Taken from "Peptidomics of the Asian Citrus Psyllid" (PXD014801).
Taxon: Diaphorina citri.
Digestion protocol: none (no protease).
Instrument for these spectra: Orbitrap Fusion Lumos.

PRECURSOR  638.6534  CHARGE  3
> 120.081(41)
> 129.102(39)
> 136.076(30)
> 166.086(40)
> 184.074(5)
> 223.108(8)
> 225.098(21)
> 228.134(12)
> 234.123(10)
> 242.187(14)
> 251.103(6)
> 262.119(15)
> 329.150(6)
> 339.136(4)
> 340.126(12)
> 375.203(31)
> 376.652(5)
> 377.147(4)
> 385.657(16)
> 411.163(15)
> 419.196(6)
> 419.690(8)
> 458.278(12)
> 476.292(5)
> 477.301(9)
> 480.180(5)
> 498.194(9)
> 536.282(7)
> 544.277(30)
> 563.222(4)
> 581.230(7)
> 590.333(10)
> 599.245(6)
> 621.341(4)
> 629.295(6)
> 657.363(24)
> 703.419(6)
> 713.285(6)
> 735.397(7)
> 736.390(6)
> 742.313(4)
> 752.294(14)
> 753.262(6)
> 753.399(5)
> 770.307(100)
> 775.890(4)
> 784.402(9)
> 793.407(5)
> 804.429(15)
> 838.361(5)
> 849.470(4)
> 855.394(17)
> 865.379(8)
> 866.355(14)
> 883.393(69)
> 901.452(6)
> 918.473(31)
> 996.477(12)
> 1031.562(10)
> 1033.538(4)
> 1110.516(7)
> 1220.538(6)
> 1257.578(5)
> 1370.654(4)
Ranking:
* SHDASTNGLINFLKSYF, 0.99
PTMs: none
Chemical formula: C87H128N22O27
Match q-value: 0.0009
Protein: Glucose-6-phosphate isomerase (LOC103514039, A0A1S3DAU5)
Neutral mass: 1912.938 Da
Stretches of unproven order: S1-H2, K14-S15
What each peak is: y1 = 166.09, y2 = 329.15, y4 = 544.28, y5 = 657.36, y6 = 804.43, y7 = 918.47, y8 = 1031.56, b2 = 225.10, b3 = 340.13, b4 = 411.16, b5 = 498.19, b6 = 599.25, b7 = 713.29, b8 = 770.31, b8^2+ = 385.66, b9 = 883.39, b10 = 996.48, b11 = 1110.52, b12 = 1257.58, b12^2+ = 629.30, b15^2+ = 793.41, y7-NH3 = 901.45, b5-H2O = 480.18, b6-H2O = 581.23, b8-H2O = 752.29, b8-H2O^2+ = 376.65, b8-NH3^2+ = 377.15, b9-H2O = 865.38, b15-H2O^2+ = 784.40, a8 = 742.31, a9 = 855.39, int SY-CO = 223.11, int IN = 228.13, int NF-CO = 234.12, int LK = 242.19, int SY = 251.10, int NF = 262.12, int INF = 375.20, imm F = 120.08, imm Y = 136.08